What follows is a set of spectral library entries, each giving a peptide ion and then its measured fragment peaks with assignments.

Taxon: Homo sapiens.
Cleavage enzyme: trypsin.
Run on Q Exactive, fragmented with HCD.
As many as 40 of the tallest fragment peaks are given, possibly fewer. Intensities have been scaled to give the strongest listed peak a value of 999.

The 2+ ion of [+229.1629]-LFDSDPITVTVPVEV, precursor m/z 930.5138
(110.071,83);
(120.081,97) = imm(F);
(169.133,383) = int VP-CO;
(173.129,105);
(175.119,181);
(183.113,78);
(197.129,344) = int VP;
(229.118,292) = y2-H2O;
(230.170,354) = intact tag;
(245.181,111);
(247.129,84) = y2;
(284.125,65);
(284.161,170);
(294.181,103);
(301.207,92);
(326.171,210) = int DPI;
(343.255,78) = b1;
(376.276,117);
(430.249,128);
(443.250,217) = y4;
(452.733,131);
(543.333,133);
(559.802,65);
(605.351,165) = b3;
(642.405,113);
(660.339,73);
(732.425,145);
(770.460,107);
(807.408,999) = b5;
(904.463,135) = b6;
(989.554,76) = a7;
(1017.544,269) = b7;
(1100.586,120) = b8-H2O;
(1118.596,88) = b8;
(1201.645,70);
(1217.646,97);
(1300.700,152) = b10-H2O;
(1702.889,97);
(1703.887,141);
(1705.872,82)
Probability correct: 99%